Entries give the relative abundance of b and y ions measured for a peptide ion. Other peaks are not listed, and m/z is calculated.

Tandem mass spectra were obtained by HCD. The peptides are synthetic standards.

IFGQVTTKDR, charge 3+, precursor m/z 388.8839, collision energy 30
[261.160,60] [b2]
[310.672,40] [y5²⁺]
[318.181,20] [b3]
[360.206,20] [y6²⁺]
[424.235,230] [y7²⁺]
[452.746,989] [y8²⁺]
[519.289,30] [y4]
[526.280,999] [y9²⁺]
[620.336,80] [y5]
[847.463,100] [y7]
[904.485,130] [y8]

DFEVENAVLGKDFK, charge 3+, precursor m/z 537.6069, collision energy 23
[147.113,10] [y1]
[263.103,240] [b2]
[294.181,90] [y2]
[392.145,120] [b3]
[491.214,20] [b4]
[496.282,40] [y9²⁺]
[537.303,250] [y4]
[560.803,240] [y10²⁺]
[594.325,20] [y5]
[610.338,490] [y11²⁺]
[674.859,999] [y12²⁺]
[707.409,30] [y6]

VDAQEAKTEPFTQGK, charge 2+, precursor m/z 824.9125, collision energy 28
[147.113,61] [y1]
[204.134,363] [y2]
[215.103,212] [b2]
[286.140,121] [b3]
[332.193,212] [y3]
[414.198,121] [b4]
[433.241,303] [y4]
[543.241,212] [b5]
[580.309,30] [y5]
[614.278,151] [b6]
[618.317,61] [y11²⁺]
[677.362,818] [y6]
[682.346,121] [y12²⁺]
[717.865,999] [y13²⁺]
[742.373,61] [b7]
[775.378,272] [y14²⁺]
[806.404,151] [y7]
[843.421,151] [b8]
[907.452,484] [y8]
[972.463,303] [b9]
[1035.547,363] [y9]
[1106.584,424] [y10]
[1216.584,91] [b11]
[1235.627,272] [y11]
[1317.632,61] [b12]
[1363.685,30] [y12]
[1445.691,91] [b13]

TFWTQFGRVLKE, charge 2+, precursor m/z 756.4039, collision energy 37
[148.060,90] [y1]
[249.123,340] [b2]
[276.155,270] [y2]
[389.239,50] [y3]
[435.203,140] [b3]
[488.308,30] [y4]
[536.250,90] [b4]
[539.306,50] [y9²⁺]
[632.346,60] [y10²⁺]
[644.409,40] [y5]
[701.430,450] [y6]
[848.499,509] [y7]
[976.557,500] [y8]
[1024.500,130] [b8]
[1077.605,999] [y9]
[1123.568,80] [b9]
[1236.652,70] [b10]
[1263.684,490] [y10]

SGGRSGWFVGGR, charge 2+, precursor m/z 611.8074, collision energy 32
[145.061,150] [b2]
[175.119,659] [y1]
[202.082,80] [b3]
[232.140,110] [y2]
[289.162,450] [y3]
[358.183,290] [b4]
[388.230,290] [y4]
[445.215,110] [b5]
[535.299,490] [y5]
[568.291,90] [y11²⁺]
[688.316,280] [b7]
[721.378,320] [y6]
[778.399,529] [y7]
[835.385,509] [b8]
[865.432,999] [y8]
[934.453,480] [b9]
[991.474,170] [b10]
[1048.496,350] [b11]

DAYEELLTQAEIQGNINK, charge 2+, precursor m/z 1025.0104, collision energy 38
[147.113,150] [y1]
[187.071,260] [b2]
[261.156,879] [y2]
[350.135,719] [b3]
[374.240,310] [y3]
[479.177,569] [b4]
[488.283,290] [y4]
[545.304,999] [y5]
[608.220,709] [b5]
[673.363,529] [y6]
[721.304,340] [b6]
[786.447,380] [y7]
[834.388,80] [b7]
[915.489,270] [y8]
[935.436,50] [b8]
[986.527,390] [y9]
[1114.585,130] [y10]
[1134.531,20] [b10]
[1215.633,380] [y11]
[1328.717,160] [y12]
[1441.801,50] [y13]

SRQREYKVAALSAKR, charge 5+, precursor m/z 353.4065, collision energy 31
[175.119,460] [y1]
[187.629,30] [y3²⁺]
[231.145,120] [y4²⁺]
[244.140,50] [b2]
[264.654,170] [b4²⁺]
[287.687,300] [y5²⁺]
[303.214,260] [y2]
[315.206,40] [y9³⁺]
[316.839,20] [b7³⁺]
[323.206,290] [y6²⁺]
[329.175,609] [b5²⁺]
[349.861,190] [b8³⁺]
[358.724,330] [y7²⁺]
[372.199,30] [b3]
[373.540,40] [b9³⁺]
[374.251,410] [y3]
[397.219,140] [b10³⁺]
[408.259,40] [y8²⁺]
[410.707,240] [b6²⁺]
[461.283,999] [y4]
[474.754,959] [b7²⁺]
[524.288,40] [b8²⁺]
[559.807,40] [b9²⁺]
[574.367,330] [y5]
[595.325,70] [b10²⁺]
[645.404,140] [y6]
[716.441,60] [y7]
[820.406,20] [b6]

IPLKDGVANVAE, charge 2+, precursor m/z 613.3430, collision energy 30
[148.060,420] [y1]
[211.144,190] [b2]
[219.098,999] [y2]
[318.166,50] [y3]
[324.228,80] [b3]
[397.742,60] [b8²⁺]
[452.323,50] [b4]
[454.764,619] [b9²⁺]
[503.246,30] [y5]
[504.298,500] [b10²⁺]
[539.816,180] [b11²⁺]
[556.801,739] [y11²⁺]
[723.440,160] [b7]
[794.477,260] [b8]
[902.458,90] [y9]
[908.520,919] [b9]
[1007.588,470] [b10]
[1015.542,160] [y10]
[1078.625,100] [b11]
[1112.595,200] [y11]

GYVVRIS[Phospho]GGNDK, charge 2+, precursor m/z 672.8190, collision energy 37
[147.113,999] [y1]
[221.092,909] [b2]
[262.140,669] [y2]
[320.160,559] [b3]
[419.229,100] [b4]
[428.210,100] [b7²⁺]
[490.226,110] [y5]
[575.330,559] [b5]
[688.414,110] [b6]